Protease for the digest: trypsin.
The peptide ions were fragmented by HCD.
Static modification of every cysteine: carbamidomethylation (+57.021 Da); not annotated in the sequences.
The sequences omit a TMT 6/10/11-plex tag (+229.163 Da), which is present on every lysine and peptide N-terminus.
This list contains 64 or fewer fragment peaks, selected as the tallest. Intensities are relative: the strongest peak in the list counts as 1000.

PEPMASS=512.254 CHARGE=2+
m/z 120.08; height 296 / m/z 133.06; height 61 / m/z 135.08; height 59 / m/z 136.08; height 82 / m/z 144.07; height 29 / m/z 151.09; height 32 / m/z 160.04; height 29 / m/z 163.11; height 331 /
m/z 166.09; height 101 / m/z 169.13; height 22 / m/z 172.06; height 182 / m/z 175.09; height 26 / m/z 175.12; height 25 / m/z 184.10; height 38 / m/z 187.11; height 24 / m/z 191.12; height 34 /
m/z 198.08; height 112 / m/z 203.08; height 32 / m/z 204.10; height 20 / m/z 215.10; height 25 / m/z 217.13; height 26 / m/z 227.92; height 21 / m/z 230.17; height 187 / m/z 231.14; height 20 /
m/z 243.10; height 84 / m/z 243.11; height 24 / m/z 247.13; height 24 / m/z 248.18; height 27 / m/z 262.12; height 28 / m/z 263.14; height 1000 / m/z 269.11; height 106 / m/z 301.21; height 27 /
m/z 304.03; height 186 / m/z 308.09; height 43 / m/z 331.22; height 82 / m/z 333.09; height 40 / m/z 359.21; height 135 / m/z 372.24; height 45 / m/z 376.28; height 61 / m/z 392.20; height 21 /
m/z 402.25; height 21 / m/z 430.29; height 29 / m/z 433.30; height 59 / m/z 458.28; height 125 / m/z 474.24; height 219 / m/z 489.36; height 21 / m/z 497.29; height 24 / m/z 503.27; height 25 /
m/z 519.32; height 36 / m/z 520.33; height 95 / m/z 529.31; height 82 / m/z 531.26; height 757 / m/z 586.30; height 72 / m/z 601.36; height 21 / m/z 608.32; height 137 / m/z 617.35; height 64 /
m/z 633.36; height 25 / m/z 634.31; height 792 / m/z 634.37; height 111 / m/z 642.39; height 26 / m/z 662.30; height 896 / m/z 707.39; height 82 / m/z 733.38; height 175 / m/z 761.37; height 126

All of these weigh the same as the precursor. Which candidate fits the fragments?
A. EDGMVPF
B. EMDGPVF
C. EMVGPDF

Option A, EDGMVPF. Ion matches (b and y): 7 for A, 3 for B and 2 for C.

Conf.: high, 98%
Matched peaks: 263.14 = y2, 662.30 = b4, 634.31 = a4, 531.26 = b3, 120.08 = immonium F, 474.24 = b2, 230.17 = cleaved tag, 733.38 = a5, 359.21 = b1, 761.37 = b5, 166.09 = y1, 331.22 = a1, 503.27 = a3